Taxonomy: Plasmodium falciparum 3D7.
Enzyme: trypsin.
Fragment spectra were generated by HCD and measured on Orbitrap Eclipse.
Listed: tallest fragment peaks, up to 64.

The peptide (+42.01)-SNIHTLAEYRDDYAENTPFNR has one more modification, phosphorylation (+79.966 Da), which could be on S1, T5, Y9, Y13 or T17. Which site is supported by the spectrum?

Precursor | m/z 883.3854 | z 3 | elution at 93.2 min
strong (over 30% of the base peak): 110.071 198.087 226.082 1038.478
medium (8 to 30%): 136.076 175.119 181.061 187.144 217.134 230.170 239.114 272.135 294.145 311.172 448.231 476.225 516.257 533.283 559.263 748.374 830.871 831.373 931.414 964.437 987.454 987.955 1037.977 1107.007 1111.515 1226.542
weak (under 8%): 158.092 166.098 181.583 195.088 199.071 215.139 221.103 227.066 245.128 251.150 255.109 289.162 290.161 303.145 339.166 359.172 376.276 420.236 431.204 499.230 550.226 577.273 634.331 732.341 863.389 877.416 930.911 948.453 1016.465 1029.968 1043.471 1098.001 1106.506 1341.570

The modification sits at S1, so the peptide is (+42.01)-S(+79.97)NIHTLAEYRDDYAENTPFNR. The ions y17^2 at 1037.977 and y18^2 at 1106.506 fit S1 and not T5. Looking at y13^2 at 830.871, y16^2 at 987.454 and y17^2 at 1037.977, the match is with S1, not with Y9. S1, not Y13, is consistent with y13^2 at 830.871, y17^2 at 1037.977 and y9 at 1111.515.

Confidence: 0.99
Explained peaks:
110.071 → immonium H
136.076 → immonium Y
158.092 → y1-NH3
175.119 → y1
187.144 → int(TL-CO)
215.139 → int(TL)
217.134 → int(PF-CO)
221.103 → int(HT-H2O)
226.082 → b2-H3PO4
239.114 → int(HT)
245.128 → int(PF)
251.150 → int(IH)
272.135 → y2-NH3
289.162 → y2
339.166 → b3-H3PO4
359.172 → int(PFN)
476.225 → b4-H3PO4
516.257 → y4-NH3
533.283 → y4
550.226 → int(YRDD)
577.273 → b5-H3PO4
634.331 → y5
748.374 → y6
830.871 → y13^2
831.373 → y13^2 iso1
877.416 → y7
930.911 → y15^2
948.453 → y8
987.454 → y16^2
987.955 → y16^2 iso1
1037.977 → y17^2
1098.001 → y18-NH3^2
1106.506 → y18^2
1111.515 → y9
1226.542 → y10
1341.570 → y11